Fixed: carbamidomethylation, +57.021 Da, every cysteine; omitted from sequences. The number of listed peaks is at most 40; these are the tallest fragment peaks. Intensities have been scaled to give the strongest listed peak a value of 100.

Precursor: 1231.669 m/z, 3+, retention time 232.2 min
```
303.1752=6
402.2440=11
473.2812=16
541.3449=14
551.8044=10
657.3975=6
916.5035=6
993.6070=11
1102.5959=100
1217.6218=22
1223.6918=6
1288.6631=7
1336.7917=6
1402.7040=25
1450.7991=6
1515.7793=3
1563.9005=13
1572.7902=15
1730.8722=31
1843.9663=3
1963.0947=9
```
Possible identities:
- LRSLAPELLTEINLGGTAIGTGINADPGYQALAVQR (0.99)
PTMs: none; Molecular formula: C162H270N46O52; Share of listed intensity explained: 100%; Cleavages seen: 18 of 35; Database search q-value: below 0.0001; Measured neutral mass: 3691.985 Da; Order not fixed by the main ion series: L1-A5, P6-L9, T10-E11, G15-A18, G20-T21, P27-Q30, A31-L32, Q35-R36
Matched peaks:
- 303.1752: y2+
- 402.2440: y3+
- 473.2812: y4+
- 541.3449: b5+
- 551.8044: y10++
- 657.3975: y6+
- 916.5035: b18-H2O++
- 993.6070: b9+
- 1102.5959: y10+
- 1217.6218: y11+
- 1223.6918: b11+
- 1288.6631: y12+
- 1336.7917: b12+
- 1402.7040: y13+
- 1450.7991: b13+
- 1515.7793: y14+
- 1563.9005: b14+
- 1572.7902: y15+
- 1730.8722: y17+
- 1843.9663: y18+
- 1963.0947: b19+

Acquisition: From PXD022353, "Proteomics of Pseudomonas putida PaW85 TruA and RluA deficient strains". Source species: Pseudomonas putida KT2440. Sample details: strain: PaW85 (KT2440 isogenic); material: whole cells; genotype: wild type; medium: M9 glucose + casamino acids; time: mid-log phase. enzyme=trypsin. Measured on LTQ Orbitrap XL.